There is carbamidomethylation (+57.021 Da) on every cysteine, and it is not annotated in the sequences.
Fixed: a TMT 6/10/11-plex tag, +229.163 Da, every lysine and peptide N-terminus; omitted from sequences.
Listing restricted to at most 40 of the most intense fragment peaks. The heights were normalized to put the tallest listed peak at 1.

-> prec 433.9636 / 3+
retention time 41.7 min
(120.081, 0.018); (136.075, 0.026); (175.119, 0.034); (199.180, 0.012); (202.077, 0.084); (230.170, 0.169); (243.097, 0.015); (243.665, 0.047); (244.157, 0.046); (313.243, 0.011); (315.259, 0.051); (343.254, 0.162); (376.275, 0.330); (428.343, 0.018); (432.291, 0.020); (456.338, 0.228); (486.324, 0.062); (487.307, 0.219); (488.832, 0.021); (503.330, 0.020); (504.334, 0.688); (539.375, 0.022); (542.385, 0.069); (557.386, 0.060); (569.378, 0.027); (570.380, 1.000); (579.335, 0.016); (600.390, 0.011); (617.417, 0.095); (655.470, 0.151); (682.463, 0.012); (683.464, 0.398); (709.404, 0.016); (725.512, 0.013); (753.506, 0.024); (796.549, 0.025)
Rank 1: LLNLLQK
Estimated confidence: 99%
Theoretical neutral mass: 1298.8692 Da | Precursor mass error: -0.1 ppm | Cleavages seen: 6 of 6 | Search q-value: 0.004 | From protein: Crp/Fnr family transcriptional regulator (EU348_08715, A0A411DLK3) | Position in protein: 151-157 | Order not shown by the fragments: none
Peak assignments:
230.17 whole tag
244.16 y2-NH3++
315.26 a1
343.25 b1
376.28 y1
428.34 a2
456.34 b2
486.32 y2-H2O
487.31 y2-NH3
504.33 y2
542.39 a3
570.38 b3
600.39 y3-NH3
617.42 y3
655.47 a4
683.46 b4
796.55 b5

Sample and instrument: Taxon: Chryseobacterium sp. P567. Sample details: strain: WX1; material: cells; time: 24 h; medium: doxycycline degradation medium. Protein cleavage by trypsin. Fragmentation: HCD; instrument: Orbitrap Exploris 480.